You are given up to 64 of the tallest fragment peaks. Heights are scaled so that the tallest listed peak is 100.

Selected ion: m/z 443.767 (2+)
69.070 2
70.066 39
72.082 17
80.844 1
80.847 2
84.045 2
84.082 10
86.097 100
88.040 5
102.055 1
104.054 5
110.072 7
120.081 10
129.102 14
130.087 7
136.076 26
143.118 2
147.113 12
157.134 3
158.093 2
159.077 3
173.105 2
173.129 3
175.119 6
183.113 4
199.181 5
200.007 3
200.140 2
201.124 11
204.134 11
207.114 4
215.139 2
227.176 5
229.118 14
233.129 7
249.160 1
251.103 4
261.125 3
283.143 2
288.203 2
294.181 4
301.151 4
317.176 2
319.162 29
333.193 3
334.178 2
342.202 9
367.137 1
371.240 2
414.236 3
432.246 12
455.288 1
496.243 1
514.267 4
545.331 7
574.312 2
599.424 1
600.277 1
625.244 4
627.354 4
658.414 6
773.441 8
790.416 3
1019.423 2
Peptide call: DLILGDIK
Estimated probability: 0.98
Other candidates: none found
Intensity explained: 44%; Bonds covered: 4 of 7; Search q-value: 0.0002; Protein match: DUF3990 domain-containing protein (SAMN04487775_101236, A0A1I3I1A4); Observed mass: 885.519 Da; Order not shown by the fragments: D1-L2, G5-I7
Marked peaks:
69.070 2 none
70.066 39 none
72.082 17 none
80.844 1 none
80.847 2 none
84.045 2 none
84.082 10 Imm-K-NH3
86.097 100 Imm-L/I
88.040 5 a1
102.055 1 none
104.054 5 none
110.072 7 none
120.081 10 none
129.102 14 y1-H2O
130.087 7 y1-NH3
136.076 26 none
143.118 2 none
147.113 12 y1
157.134 3 none
158.093 2 none
159.077 3 none
173.105 2 none
173.129 3 none
175.119 6 none
183.113 4 none
199.181 5 none
200.007 3 none
200.140 2 none
201.124 11 a2
204.134 11 none
207.114 4 none
215.139 2 none
227.176 5 none
229.118 14 b2
233.129 7 none
249.160 1 none
251.103 4 none
261.125 3 none
283.143 2 none
288.203 2 none
294.181 4 none
301.151 4 none
317.176 2 none
319.162 29 none
333.193 3 none
334.178 2 none
342.202 9 b3
367.137 1 none
371.240 2 none
414.236 3 y4-H2O
432.246 12 y4
455.288 1 b4
496.243 1 none
514.267 4 none
545.331 7 y5
574.312 2 none
599.424 1 none
600.277 1 none
625.244 4 none
627.354 4 none
658.414 6 y6
773.441 8 none
790.416 3 none
1019.423 2 none

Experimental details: Recorded for this sample: organism: Treponema phagedenis; material: cell pellet. Proteolysis: trypsin. Tandem mass spectra were obtained on Q Exactive.